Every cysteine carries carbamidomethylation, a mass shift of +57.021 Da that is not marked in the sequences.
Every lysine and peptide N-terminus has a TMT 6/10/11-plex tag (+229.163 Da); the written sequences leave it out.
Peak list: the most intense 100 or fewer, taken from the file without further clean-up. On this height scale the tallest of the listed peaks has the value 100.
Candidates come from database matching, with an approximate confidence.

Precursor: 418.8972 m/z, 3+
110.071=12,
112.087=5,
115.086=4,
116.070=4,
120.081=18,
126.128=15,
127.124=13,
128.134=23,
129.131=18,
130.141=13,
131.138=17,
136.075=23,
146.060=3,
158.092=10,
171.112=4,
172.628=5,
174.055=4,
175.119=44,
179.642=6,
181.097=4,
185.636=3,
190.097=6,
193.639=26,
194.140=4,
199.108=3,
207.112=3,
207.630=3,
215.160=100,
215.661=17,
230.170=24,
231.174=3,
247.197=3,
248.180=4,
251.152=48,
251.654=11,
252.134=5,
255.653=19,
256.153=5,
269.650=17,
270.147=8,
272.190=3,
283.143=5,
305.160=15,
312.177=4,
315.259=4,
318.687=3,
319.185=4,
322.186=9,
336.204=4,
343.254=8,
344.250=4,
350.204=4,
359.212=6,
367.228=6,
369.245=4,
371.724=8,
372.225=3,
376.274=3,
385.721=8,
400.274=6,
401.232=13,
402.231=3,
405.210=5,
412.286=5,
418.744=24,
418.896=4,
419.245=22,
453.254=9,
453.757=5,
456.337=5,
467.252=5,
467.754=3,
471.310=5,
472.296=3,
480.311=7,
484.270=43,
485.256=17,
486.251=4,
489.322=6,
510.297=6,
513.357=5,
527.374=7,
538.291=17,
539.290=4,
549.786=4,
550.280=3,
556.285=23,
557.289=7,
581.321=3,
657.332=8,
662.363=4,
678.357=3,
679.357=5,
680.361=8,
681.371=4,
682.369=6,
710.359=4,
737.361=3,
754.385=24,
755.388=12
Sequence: RDPTAYFR (prob. 0.99)
Modified residues: only the fixed ones
Theoretical neutral mass: 1253.6720 Da
Intensity explained: 52%
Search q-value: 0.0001
Protein match: Isoform 2 of Transmembrane protein 254 (Tmem254, P0DN89-2)
Protein positions: 10-17
Protein's organism: Mus musculus
Peak identities:
112.087  R-NH3 immonium
120.081  F immonium
126.128  reporter
127.124  reporter
128.134  reporter
129.131  reporter
130.141  reporter
131.138  reporter
136.075  Y immonium
158.092  y1-NH3
171.112  PT-CO internal
175.119  y1
181.097  PT-H2O internal
193.639  b1²⁺
194.140  b1²⁺ iso1
199.108  PT internal
230.170  cleaved tag
231.174  cleaved tag iso1
251.152  b2²⁺
251.654  b2²⁺ iso1
252.134  y6³⁺
305.160  y2-NH3
322.186  y2
350.204  b4²⁺
385.721  b5²⁺
418.896  prec³⁺
467.252  b6²⁺
467.754  b6²⁺ iso1
484.270  b2-NH3
485.256  y3
556.285  y4
557.289  y4 iso1
581.321  b3-NH3
657.332  y5
682.369  b4-NH3
737.361  y6-NH3
754.385  y6
755.388  y6 iso1

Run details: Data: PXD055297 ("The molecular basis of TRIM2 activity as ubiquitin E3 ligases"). Organisms in this study: Homo sapiens and Mus musculus. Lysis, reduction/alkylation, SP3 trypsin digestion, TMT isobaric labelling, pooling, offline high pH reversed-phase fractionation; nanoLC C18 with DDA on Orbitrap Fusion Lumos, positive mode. Recorded for this sample: method: TMT isobaric labelling, high pH reversed-phase fractionation, nanoLC-MS/MS DDA; fraction: fraction 11. Digestion was done with trypsin. Fragmentation technique: HCD.